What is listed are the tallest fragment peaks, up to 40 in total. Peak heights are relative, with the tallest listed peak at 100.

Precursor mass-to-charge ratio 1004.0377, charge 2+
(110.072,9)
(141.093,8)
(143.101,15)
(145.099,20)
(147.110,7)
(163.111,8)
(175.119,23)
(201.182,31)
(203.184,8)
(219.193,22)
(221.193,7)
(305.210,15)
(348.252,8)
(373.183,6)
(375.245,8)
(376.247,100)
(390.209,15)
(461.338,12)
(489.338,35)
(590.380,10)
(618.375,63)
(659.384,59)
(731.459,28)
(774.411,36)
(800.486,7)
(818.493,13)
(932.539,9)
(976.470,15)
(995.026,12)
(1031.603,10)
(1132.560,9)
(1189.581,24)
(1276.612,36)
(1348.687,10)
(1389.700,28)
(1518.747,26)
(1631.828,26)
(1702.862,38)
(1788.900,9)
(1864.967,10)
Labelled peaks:
- 175.119: y1
- 390.209: y3
- 659.384: y6
- 774.411: y7
- 976.470: y9
- 1132.560: y11
- 1189.581: y12
- 1276.612: y13
- 1389.700: y14
- 1518.747: y15
- 1631.828: y16
- 376.247: b1
- 489.338: b2
- 618.375: b3
- 731.459: b4
- 818.493: b5
- 932.539: b7
- 1031.603: b8
- 1348.687: b11
- 373.183: y3-NH3
- 800.486: b5-H2O
- 348.252: a1
- 461.338: a2
- 590.380: a3
- 995.026: precursor-H2O²⁺
- 305.210: intact tag
Leading candidate: [+304.2054]-ALELSGGVSDDAVVSQR
P(correct): 99%
Also possible: none in contention
PTMs: an iTRAQ 8-plex tag on the N-terminus | Molecular formula: C77[13C]7H143N24[15N]O31 | Calculated mass: 2006.0587 Da | Error: +1.1 ppm | Cleavages seen: 12 of 16 | Taxon: Penaeus vannamei | Neutral mass: 2006.061 Da

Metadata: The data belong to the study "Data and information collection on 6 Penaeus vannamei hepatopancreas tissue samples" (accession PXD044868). Organism of origin: Penaeus vannamei. Recorded for this sample: material: hepatopancreas; treatment: white spot syndrome virus infection; time: 12 h post infection. The protease used was trypsin. The mass spectrometer used for acquisition was Q Exactive HF.